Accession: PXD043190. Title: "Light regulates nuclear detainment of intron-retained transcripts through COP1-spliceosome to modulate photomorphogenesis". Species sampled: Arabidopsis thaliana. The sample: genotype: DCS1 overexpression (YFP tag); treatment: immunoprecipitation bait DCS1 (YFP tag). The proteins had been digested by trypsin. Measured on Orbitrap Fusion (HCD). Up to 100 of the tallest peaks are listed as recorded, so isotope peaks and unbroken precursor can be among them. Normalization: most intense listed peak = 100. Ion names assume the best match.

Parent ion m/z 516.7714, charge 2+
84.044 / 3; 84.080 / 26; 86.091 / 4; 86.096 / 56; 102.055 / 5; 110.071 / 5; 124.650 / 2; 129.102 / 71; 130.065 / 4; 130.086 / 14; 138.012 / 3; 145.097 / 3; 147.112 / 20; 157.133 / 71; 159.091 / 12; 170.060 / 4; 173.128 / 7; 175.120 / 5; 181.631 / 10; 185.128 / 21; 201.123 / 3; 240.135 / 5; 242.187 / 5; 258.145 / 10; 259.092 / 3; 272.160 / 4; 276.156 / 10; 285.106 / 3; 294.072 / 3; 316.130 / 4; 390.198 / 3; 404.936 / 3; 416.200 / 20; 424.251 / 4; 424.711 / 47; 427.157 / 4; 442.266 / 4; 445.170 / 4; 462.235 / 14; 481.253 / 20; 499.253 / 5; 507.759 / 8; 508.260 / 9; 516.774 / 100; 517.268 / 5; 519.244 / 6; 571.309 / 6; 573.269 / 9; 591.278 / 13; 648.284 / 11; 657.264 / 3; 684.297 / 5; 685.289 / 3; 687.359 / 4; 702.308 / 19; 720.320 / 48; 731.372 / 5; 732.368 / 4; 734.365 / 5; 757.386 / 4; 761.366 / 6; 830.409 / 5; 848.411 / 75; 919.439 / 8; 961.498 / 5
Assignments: 147.112 is y(1) +K; 276.156 is y(2) +E; 462.235 is y(3) +W; 591.278 is y(4) +E; 720.320 is y(5) +E; 848.411 is y(6) +K; 424.711 is y(6)++; 961.498 is y(7) +L; 481.253 is y(7)++; 185.128 is b(2) +AL; 442.266 is b(4) +KE; 571.309 is b(5) +E; 757.386 is b(6) +W; 129.102 is y(1)-H2O; 130.086 is y(1)-NH3; 258.145 is y(2)-H2O; 573.269 is y(4)-H2O; 702.308 is y(5)-H2O; 830.409 is y(6)-H2O; 416.200 is y(6)-NH3++; 424.251 is b(4)-H2O; 157.133 is a(2); 508.260 is precursor-NH3++; 516.774 is precursor++; 242.187 is int(LK); 259.092 is int(EE); 316.130 is int(EW); 445.170 is int(EEW); 84.044 is imm E-H2O; 84.080 is imm K-NH3; 86.096 is imm L/I; 102.055 is imm E; 159.091 is imm W
Best candidate: ALKEEWEK (0.99)
Molecular formula: C47H73N11O15
Precursor mass error: -0.5 ppm
Intensity explained: 83%
Bond coverage: 7 of 7
Stretches of unproven order: none